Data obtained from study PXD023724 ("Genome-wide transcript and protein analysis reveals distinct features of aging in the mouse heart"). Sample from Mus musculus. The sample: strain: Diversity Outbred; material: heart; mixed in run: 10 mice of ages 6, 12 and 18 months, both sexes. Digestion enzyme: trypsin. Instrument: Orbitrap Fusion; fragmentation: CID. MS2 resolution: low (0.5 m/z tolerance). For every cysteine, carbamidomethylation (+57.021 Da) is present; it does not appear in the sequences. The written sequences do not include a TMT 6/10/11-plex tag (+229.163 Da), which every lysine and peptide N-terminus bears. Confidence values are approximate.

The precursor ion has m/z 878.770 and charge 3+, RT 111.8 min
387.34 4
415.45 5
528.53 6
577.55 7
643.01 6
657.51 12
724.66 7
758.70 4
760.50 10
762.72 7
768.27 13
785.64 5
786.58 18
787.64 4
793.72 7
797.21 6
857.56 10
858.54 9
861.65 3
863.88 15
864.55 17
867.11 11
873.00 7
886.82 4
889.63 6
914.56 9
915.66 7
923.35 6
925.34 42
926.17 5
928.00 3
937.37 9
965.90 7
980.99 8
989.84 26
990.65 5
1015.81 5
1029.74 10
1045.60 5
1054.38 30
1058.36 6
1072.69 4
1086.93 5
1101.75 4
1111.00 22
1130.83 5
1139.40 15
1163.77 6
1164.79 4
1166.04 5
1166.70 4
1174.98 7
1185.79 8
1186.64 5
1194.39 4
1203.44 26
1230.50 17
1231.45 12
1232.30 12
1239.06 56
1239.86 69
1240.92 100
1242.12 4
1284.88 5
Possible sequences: no reliable match